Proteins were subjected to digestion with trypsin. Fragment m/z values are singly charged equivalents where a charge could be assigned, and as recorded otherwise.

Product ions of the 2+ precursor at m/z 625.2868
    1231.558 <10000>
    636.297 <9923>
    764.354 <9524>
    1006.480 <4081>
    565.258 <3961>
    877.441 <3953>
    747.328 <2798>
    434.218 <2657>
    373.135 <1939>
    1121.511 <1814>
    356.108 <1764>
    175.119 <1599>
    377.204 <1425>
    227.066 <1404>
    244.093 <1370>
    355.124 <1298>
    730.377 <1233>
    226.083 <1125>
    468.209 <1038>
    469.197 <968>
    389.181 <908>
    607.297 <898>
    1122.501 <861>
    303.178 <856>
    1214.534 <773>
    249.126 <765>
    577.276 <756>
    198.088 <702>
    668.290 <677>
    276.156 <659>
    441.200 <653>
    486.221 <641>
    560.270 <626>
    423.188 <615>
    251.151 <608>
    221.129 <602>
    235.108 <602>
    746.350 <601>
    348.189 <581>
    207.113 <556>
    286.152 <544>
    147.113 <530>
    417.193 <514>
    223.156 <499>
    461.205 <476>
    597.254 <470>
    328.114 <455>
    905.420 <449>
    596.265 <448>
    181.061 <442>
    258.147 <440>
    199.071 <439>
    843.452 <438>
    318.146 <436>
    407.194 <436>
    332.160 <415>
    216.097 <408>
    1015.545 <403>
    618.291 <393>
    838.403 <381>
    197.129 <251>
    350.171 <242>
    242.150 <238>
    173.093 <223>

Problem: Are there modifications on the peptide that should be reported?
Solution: Yes, the peptide bears deamidation on N2.

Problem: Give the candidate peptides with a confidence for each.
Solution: QN[Deamidated]ELQAMMQR
Confidence in the match: confident, 99%

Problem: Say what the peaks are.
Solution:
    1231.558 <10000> unassigned
    636.297 <9923> y5
    764.354 <9524> y6
    1006.480 <4081> y8
    565.258 <3961> y4
    877.441 <3953> y7
    747.328 <2798> y6-NH3
    434.218 <2657> y3
    373.135 <1939> b3
    1121.511 <1814> y9
    356.108 <1764> b3-NH3
    175.119 <1599> y1
    377.204 <1425> unassigned
    227.066 <1404> b2-NH3
    244.093 <1370> b2
    355.124 <1298> b3-H2O
    730.377 <1233> unassigned
    226.083 <1125> b2-H2O
    468.209 <1038> b4-H2O
    469.197 <968> b4-NH3
    389.181 <908> unassigned
    607.297 <898> unassigned
    1122.501 <861> unassigned
    303.178 <856> y2
    1214.534 <773> unassigned
    249.126 <765> unassigned
    577.276 <756> unassigned
    198.088 <702> unassigned
    668.290 <677> b6-NH3
    276.156 <659> unassigned
    441.200 <653> unassigned
    486.221 <641> b4
    560.270 <626> unassigned
    423.188 <615> unassigned
    251.151 <608> unassigned
    221.129 <602> unassigned
    235.108 <602> unassigned
    746.350 <601> unassigned
    348.189 <581> unassigned
    207.113 <556> unassigned
    286.152 <544> y2-NH3
    147.113 <530> unassigned
    417.193 <514> y3-NH3
    223.156 <499> unassigned
    461.205 <476> unassigned
    597.254 <470> b5-NH3
    328.114 <455> unassigned
    905.420 <449> unassigned
    596.265 <448> b5-H2O
    181.061 <442> unassigned
    258.147 <440> unassigned
    199.071 <439> unassigned
    843.452 <438> unassigned
    318.146 <436> unassigned
    407.194 <436> unassigned
    332.160 <415> unassigned
    216.097 <408> a2
    1015.545 <403> unassigned
    618.291 <393> unassigned
    838.403 <381> unassigned
    197.129 <251> unassigned
    350.171 <242> unassigned
    242.150 <238> int. LQ
    173.093 <223> unassigned

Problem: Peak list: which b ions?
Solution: b2, b3 and b4.

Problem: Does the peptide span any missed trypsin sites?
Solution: Missed cleavages: none.

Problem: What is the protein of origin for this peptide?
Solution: Moesin/ezrin/radixin homolog 1 (LOC118268601, A0A9R0EC60, Spodoptera frugiperda), residues 404 to 413 (shared; other genes: 4).